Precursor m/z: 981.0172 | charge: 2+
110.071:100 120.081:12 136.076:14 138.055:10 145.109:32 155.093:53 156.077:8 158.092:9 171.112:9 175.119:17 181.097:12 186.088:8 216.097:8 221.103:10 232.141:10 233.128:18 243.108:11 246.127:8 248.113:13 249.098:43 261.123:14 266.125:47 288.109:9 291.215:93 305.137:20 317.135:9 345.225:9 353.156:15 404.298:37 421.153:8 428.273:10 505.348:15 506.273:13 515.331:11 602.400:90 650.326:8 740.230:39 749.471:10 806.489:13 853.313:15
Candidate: HQSLGGQYGVQGFPTIK[iTRAQ4plex]
P(correct): 98%
Lower-ranked matches: none in contention
Elemental formula: C86[13C]3H137N24[15N]O25; Calculated monoisotopic mass: 1960.0288 Da; Cleavages seen: 8 of 16; From protein: Protein disulfide-isomerase A6 (Pdia6, Q922R8); Protein's organism: Mus musculus
What each peak is:
m/z 110.071: imm H
m/z 291.215: y1
m/z 602.400: y4
m/z 266.125: b2
m/z 249.098: b2-NH3
m/z 404.298: y2
m/z 145.109: whole tag
m/z 505.348: y3
m/z 353.156: b3
m/z 136.076: imm Y
m/z 248.113: b2-H2O
m/z 806.489: y6
m/z 120.081: imm F
m/z 243.108: int. GGQ
m/z 749.471: y5
m/z 158.092: int. GQ-CO
m/z 171.112: int. LG
m/z 216.097: int. QS
m/z 186.088: int. GQ

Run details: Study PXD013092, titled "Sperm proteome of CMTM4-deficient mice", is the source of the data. The sample under study is from Mus musculus. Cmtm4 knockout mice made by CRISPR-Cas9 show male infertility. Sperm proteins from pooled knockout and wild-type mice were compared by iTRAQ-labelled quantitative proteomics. Digestion was done with trypsin. Run on Q Exactive.